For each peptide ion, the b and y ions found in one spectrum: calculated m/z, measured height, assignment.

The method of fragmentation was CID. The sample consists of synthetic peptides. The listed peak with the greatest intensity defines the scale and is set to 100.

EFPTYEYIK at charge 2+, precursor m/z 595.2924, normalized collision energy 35
260.197;1 y2
277.118;5 b2
423.260;5 y3
457.237;100 y7++
552.303;15 y4
715.366;8 y5
816.414;4 y6
913.467;30 y7

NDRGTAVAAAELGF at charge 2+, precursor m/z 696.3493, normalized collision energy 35
223.108;4 y2
336.192;17 y3
386.178;2 b3
428.717;5 b9++
443.200;2 b4
464.236;17 b10++
465.234;12 y4
528.757;71 b11++
536.271;34 y5
544.247;9 b5
581.814;5 y12++
585.299;78 b12++
607.309;48 y6
613.810;100 b13++
615.284;15 b6
639.328;8 y13++
678.346;75 y7
714.353;39 b7
777.414;9 y8
785.390;31 b8
848.451;4 y9
856.427;43 b9
927.464;38 b10
1006.520;1 y11
1056.507;41 b11
1162.621;1 y12
1169.591;6 b12
1226.612;3 b13

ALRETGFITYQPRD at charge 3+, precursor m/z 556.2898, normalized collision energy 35
171.118;1 b3++
185.128;2 b2
258.132;3 y4++
290.146;2 y2
314.674;1 b6++
339.664;15 y5++
341.230;6 b3
387.199;86 y3
388.208;29 b7++
390.188;43 y6++
444.751;32 b8++
446.730;29 y7++
470.272;7 b4
495.274;61 b9++
515.257;54 y4
520.264;18 y8++
548.775;10 y9++
571.320;3 b5
576.806;27 b10++
599.299;2 y10++
628.341;4 b6
640.835;100 b11++
663.820;2 y11++
678.321;51 y5
689.362;5 b12++
741.870;4 y12++
767.412;27 b13++
775.410;31 b7
779.368;60 y6
888.494;31 b8
892.452;5 y7
989.541;9 b9
1039.521;2 y8
1152.605;1 b10

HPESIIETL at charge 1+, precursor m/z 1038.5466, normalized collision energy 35
362.192;2 y3
364.162;5 b3
451.194;4 b4
475.276;5 y4
564.278;18 b5
588.360;1 y5
675.392;10 y6
677.362;42 b6
804.435;35 y7
806.404;80 b7
901.488;100 y8
907.452;91 b8

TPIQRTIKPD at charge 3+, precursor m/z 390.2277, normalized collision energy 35
199.108;8 b2
231.098;10 y2
312.192;3 b3
359.193;3 y3
365.216;5 y6++
429.246;28 y7++
485.788;100 y8++
534.314;72 y9++

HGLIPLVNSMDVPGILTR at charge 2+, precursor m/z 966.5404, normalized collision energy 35
308.172;9 b3
389.251;1 y3
421.256;33 b4
502.335;2 y4
518.309;1 b5
559.356;2 y5
631.393;3 b6
656.409;24 y6
730.461;8 b7
755.477;38 y7
756.416;28 y14++
812.958;3 y15++
844.504;3 b8
870.504;8 y8
898.011;2 y17++
1001.545;2 y9
1062.576;2 b10
1088.577;6 y10
1177.603;26 b11
1202.620;18 y11
1276.672;18 b12
1301.688;7 y12
1414.772;2 y13
1430.746;2 b14
1511.825;100 y14
1543.830;2 b15
1624.909;7 y15
1737.993;3 y16

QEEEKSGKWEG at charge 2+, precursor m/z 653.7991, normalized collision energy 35
205.082;4 y2
258.108;7 b2
366.164;2 b6++
387.151;11 b3
391.161;13 y3
394.675;7 b7++
396.206;2 y7++
516.194;59 b4
519.256;17 y4
525.249;37 y9++
551.762;33 b9++
576.278;46 y5
589.770;52 y10++
616.283;100 b10++
663.310;26 y6
731.321;13 b6
788.342;9 b7
791.405;41 y7
916.437;83 b8
920.447;22 y8
1049.490;24 y9
1102.516;7 b9

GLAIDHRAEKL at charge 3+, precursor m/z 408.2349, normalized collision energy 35
132.102;2 y1
171.113;8 b2
242.150;4 b3
355.234;1 b4
377.222;23 y6++
382.214;3 b7++
389.239;6 y3
434.735;8 y7++
470.261;4 b5
482.254;6 b9++
491.277;44 y8++
526.796;100 y9++
546.301;5 b10++

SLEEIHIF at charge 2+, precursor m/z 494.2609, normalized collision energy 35
166.086;5 y1
201.123;31 b2
279.170;4 y2
329.682;1 y5++
330.166;8 b3
394.203;7 y6++
411.721;9 b7++
416.229;17 y3
450.745;4 y7++
459.209;10 b4
529.313;13 y4
572.293;6 b5
658.356;26 y5
709.352;5 b6
787.398;100 y6
822.436;7 b7

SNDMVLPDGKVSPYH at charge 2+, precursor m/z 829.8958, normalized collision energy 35
317.109;6 b3
319.140;1 y2
416.193;6 y3
448.150;4 b4
500.248;2 y9++
503.225;4 y4
529.253;6 b10++
547.218;10 b5
556.790;2 y10++
602.293;3 y5
660.302;10 b6
671.845;8 y12++
729.358;4 y13++
730.388;2 y6
786.380;1 y14++
787.410;12 y7
902.437;3 y8
999.489;100 y9
1057.498;1 b10
1112.573;38 y10
1156.567;5 b11
1211.642;8 y11
1243.599;8 b12
1503.715;9 b14

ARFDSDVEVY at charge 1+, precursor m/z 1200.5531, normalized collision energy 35
375.214;2 b3
490.241;43 b4
577.273;5 b5
692.300;100 b6
791.368;7 b7
920.411;63 b8
1019.479;25 b9